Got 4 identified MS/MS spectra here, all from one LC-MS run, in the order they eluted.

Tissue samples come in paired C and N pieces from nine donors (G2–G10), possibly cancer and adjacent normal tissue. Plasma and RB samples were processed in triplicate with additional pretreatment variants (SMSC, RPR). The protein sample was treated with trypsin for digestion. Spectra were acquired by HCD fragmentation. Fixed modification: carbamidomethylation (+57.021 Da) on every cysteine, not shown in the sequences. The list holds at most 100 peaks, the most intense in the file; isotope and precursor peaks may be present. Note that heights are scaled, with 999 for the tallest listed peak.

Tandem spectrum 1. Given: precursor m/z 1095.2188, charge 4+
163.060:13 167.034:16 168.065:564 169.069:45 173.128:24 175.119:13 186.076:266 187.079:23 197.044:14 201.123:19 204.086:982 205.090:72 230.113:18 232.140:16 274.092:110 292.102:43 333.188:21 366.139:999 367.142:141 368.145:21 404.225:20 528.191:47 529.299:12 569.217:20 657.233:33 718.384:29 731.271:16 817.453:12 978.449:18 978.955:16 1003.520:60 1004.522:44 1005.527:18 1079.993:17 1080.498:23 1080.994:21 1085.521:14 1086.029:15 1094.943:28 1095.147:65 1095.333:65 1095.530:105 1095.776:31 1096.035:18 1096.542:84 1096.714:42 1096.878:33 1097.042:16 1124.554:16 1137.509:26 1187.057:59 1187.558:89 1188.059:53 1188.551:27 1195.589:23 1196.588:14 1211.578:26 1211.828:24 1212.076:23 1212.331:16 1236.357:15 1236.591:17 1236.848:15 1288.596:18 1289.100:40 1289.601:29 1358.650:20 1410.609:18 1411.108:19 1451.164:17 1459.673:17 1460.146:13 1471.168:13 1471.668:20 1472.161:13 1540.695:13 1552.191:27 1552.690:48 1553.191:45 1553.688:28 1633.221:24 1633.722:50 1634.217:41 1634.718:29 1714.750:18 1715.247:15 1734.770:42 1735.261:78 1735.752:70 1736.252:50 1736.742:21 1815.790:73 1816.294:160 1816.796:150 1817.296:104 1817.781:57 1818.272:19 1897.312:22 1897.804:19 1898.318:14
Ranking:
- ITPNNNGTYACFVSNLATGR with an N-glycan of about 2206 Da, composition not settled, taking the precursor as the M+2 isotope peak | 0.90
Assigned peaks: 168.065 is ox HexNAc-2H2O, 169.069 is ox HexNAc-2H2O 13C, 175.119 is y1, 186.076 is ox HexNAc-H2O, 187.079 is ox HexNAc-H2O 13C, 204.086 is ox HexNAc, 205.090 is ox HexNAc 13C, 230.113 is internal ATG, 232.140 is y2, 274.092 is ox NeuAc-H2O, 292.102 is ox NeuAc, 333.188 is y3, 366.139 is ox HexHexNAc, 367.142 is ox HexHexNAc 13C, 368.145 is ox HexHexNAc 13C2, 404.225 is y4, 528.191 is ox Hex2HexNAc, 657.233 is ox HexHexNAcNeuAc, 718.384 is y7, 817.453 is y8, 978.449 is y18++, 978.955 is y18++ 13C, 1085.521 is Y0++, 1086.029 is Y0++ 13C, 1124.554 is y10, 1187.057 is Y1++, 1187.558 is Y1++ 13C, 1188.059 is Y1++ 13C2, 1188.551 is Y1++ 13C3, 1195.589 is y11, 1196.588 is y11 13C, 1288.596 is Y2++, 1289.100 is Y2++ 13C, 1289.601 is Y2++ 13C2, 1358.650 is y12

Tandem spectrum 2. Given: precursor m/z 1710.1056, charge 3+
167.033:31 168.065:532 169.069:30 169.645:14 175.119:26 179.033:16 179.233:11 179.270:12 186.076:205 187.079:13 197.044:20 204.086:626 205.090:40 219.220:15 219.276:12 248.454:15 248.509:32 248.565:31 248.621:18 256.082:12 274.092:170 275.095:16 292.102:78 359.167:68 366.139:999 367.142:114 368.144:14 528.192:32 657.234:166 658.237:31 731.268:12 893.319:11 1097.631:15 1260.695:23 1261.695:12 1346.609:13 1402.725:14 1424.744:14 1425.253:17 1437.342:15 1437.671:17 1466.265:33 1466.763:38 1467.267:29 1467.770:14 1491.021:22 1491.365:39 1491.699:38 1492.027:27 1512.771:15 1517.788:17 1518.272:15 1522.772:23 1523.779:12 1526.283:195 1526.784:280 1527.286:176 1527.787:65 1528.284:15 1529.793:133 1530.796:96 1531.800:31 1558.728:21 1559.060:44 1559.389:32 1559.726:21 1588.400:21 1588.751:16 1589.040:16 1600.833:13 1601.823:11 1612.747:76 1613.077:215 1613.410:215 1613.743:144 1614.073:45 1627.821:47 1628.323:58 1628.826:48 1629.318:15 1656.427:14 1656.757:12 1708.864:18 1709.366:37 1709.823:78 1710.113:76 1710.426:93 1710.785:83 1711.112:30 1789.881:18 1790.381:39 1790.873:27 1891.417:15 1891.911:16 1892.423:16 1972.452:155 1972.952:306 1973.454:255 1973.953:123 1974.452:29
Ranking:
- RSDSVILNVLYGPDAPTISPLN(HexNAc5Hex6NeuAc1)TSYR selected as M+1 | 0.90
Theoretical neutral mass: 5126.2859 Da
Explained intensity: 61%
Assigned peaks: 168.065 is ox HexNAc-2H2O, 169.069 is ox HexNAc-2H2O 13C, 175.119 is y1, 186.076 is ox HexNAc-H2O, 187.079 is ox HexNAc-H2O 13C, 204.086 is ox HexNAc, 205.090 is ox HexNAc 13C, 274.092 is ox NeuAc-H2O, 275.095 is ox NeuAc-H2O 13C, 292.102 is ox NeuAc, 359.167 is b3, 366.139 is ox HexHexNAc, 367.142 is ox HexHexNAc 13C, 368.144 is ox HexHexNAc 13C2, 528.192 is ox Hex2HexNAc, 657.234 is ox HexHexNAcNeuAc, 658.237 is ox HexHexNAcNeuAc 13C, 1097.631 is b10, 1260.695 is b11, 1261.695 is b11 13C, 1424.744 is Y0++, 1425.253 is Y0++ 13C, 1512.771 is b14-NH3, 1526.283 is Y1++, 1526.784 is Y1++ 13C, 1527.286 is Y1++ 13C2, 1527.787 is Y1++ 13C3, 1529.793 is b14, 1530.796 is b14 13C, 1531.800 is b14 13C2, 1600.833 is b15, 1601.823 is b15 13C, 1627.821 is Y2++, 1628.323 is Y2++ 13C, 1628.826 is Y2++ 13C2, 1629.318 is Y2++ 13C3, 1789.881 is Y4++, 1790.381 is Y4++ 13C, 1790.873 is Y4++ 13C2

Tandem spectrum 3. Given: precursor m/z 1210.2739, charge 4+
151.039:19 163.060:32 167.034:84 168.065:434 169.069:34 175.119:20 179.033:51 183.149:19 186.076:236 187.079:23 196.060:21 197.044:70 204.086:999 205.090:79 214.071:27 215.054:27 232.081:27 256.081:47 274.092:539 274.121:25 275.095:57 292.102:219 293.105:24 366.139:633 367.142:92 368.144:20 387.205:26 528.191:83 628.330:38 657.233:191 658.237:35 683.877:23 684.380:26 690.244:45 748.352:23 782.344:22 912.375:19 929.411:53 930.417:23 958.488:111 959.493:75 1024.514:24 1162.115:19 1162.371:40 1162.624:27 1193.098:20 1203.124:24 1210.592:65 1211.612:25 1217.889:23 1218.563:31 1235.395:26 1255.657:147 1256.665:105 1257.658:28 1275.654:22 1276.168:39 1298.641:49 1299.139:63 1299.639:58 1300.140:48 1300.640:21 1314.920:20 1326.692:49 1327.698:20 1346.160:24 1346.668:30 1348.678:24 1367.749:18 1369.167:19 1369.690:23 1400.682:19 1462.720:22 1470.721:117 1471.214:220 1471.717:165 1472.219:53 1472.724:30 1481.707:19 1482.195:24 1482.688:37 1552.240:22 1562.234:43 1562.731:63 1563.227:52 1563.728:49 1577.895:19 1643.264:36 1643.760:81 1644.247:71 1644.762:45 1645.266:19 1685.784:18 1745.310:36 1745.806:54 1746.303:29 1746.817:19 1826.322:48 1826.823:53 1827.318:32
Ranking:
- NPNNDQVFPNGTLAPSIPIWGGSWR plus an N-glycan near 2101 Da; its composition is open | 0.90
Assigned peaks: 168.065 is ox HexNAc-2H2O, 169.069 is ox HexNAc-2H2O 13C, 175.119 is y1, 186.076 is ox HexNAc-H2O, 187.079 is ox HexNAc-H2O 13C, 204.086 is ox HexNAc, 205.090 is ox HexNAc 13C, 274.092 is ox NeuAc-H2O, 275.095 is ox NeuAc-H2O 13C, 292.102 is ox NeuAc, 293.105 is ox NeuAc 13C, 366.139 is ox HexHexNAc, 367.142 is ox HexHexNAc 13C, 368.144 is ox HexHexNAc 13C2, 528.191 is ox Hex2HexNAc, 628.330 is y11++, 657.233 is ox HexHexNAcNeuAc, 658.237 is ox HexHexNAcNeuAc 13C, 748.352 is y6, 782.344 is b7, 912.375 is b8-NH3, 929.411 is b8, 930.417 is b8 13C, 958.488 is y8, 959.493 is y8 13C, 1255.657 is y11, 1256.665 is y11 13C, 1257.658 is y11 13C2, 1326.692 is y12, 1327.698 is y12 13C, 1369.167 is Y0++, 1470.721 is Y1++, 1471.214 is Y1++ 13C, 1471.717 is Y1++ 13C2, 1472.219 is Y1++ 13C3

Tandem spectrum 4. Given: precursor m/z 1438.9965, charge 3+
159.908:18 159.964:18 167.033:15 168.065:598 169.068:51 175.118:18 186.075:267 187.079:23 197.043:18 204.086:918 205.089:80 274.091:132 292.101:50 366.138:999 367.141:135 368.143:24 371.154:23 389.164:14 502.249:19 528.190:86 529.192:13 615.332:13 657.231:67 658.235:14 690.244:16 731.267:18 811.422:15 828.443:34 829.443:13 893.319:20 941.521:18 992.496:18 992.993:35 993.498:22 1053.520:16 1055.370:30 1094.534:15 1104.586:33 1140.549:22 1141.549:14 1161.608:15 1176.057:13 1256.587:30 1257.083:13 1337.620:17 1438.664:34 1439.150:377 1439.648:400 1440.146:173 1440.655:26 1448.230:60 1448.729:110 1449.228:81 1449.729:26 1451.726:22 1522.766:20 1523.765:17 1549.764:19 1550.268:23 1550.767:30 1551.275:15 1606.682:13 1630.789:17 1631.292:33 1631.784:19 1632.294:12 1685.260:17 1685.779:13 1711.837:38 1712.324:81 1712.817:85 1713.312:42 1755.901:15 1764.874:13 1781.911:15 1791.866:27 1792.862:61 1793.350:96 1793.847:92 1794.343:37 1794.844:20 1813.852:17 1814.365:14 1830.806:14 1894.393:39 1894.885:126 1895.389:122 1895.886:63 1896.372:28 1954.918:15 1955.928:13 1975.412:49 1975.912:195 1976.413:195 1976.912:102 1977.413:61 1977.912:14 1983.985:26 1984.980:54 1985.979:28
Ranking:
- SDSVILNVLYGPDAPTISPLNTSYR plus an N-glycan near 1623 Da; its composition is open | 0.90
Assigned peaks: 168.065 is ox HexNAc-2H2O, 169.068 is ox HexNAc-2H2O 13C, 175.118 is y1, 186.075 is ox HexNAc-H2O, 187.079 is ox HexNAc-H2O 13C, 204.086 is ox HexNAc, 205.089 is ox HexNAc 13C, 366.138 is ox HexHexNAc, 367.141 is ox HexHexNAc 13C, 368.143 is ox HexHexNAc 13C2, 371.154 is b4-H2O, 389.164 is b4, 502.249 is b5, 528.190 is ox Hex2HexNAc, 529.192 is ox Hex2HexNAc 13C, 615.332 is b6, 811.422 is b8-NH3, 828.443 is b8, 829.443 is b8 13C, 941.521 is b9, 1104.586 is b10, 1161.608 is b11, 1448.230 is Y1++, 1448.729 is Y1++ 13C, 1449.228 is Y1++ 13C2, 1449.729 is Y1++ 13C3, 1549.764 is Y2++, 1550.268 is Y2++ 13C, 1550.767 is Y2++ 13C2, 1551.275 is Y2++ 13C3, 1630.789 is Y3++, 1631.292 is Y3++ 13C, 1631.784 is Y3++ 13C2, 1632.294 is Y3++ 13C3, 1755.901 is b17